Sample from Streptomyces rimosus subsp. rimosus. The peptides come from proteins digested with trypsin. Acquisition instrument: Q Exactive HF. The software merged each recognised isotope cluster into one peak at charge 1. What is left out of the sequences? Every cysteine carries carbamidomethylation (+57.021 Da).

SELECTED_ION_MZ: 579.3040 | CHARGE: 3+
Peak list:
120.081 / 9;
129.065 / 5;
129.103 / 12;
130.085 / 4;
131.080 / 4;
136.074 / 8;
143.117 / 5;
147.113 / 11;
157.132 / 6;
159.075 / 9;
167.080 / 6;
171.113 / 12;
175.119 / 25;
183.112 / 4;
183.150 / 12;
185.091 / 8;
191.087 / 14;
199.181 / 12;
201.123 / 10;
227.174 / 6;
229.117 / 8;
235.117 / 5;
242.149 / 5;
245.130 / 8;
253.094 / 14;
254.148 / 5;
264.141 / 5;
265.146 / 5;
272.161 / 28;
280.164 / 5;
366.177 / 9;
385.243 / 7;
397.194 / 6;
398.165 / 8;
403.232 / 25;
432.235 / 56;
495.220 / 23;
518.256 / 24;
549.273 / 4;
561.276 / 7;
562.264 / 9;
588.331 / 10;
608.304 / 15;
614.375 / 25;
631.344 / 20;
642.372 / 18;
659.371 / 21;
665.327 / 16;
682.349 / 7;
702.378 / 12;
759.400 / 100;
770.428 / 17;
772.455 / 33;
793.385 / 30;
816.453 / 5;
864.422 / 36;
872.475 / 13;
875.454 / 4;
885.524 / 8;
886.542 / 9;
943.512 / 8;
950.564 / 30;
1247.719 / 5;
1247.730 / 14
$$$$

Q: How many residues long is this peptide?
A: It has 16 residues.

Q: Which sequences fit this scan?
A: {"DHLELGQALGAIDVER": "99%"}

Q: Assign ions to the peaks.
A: 129.07 is internal GA, 143.12 is internal LG-CO, 171.11 is internal LG, 175.12 is y1, 201.12 is internal ID-CO, 229.12 is internal ID, 242.15 is internal ALG, 253.09 is b2, 366.18 is b3, 397.19 is b7^2+, 403.23 is y3, 495.22 is b4, 518.26 is y4, 608.30 is b5, 631.34 is y5, 665.33 is b6, 702.38 is y6, 759.40 is y7, 793.39 is b7, 864.42 is b8, 872.48 is y8, 943.51 is y9

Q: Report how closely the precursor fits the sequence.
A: Calculated m/z 579.3040 implies an error of +0.1 ppm.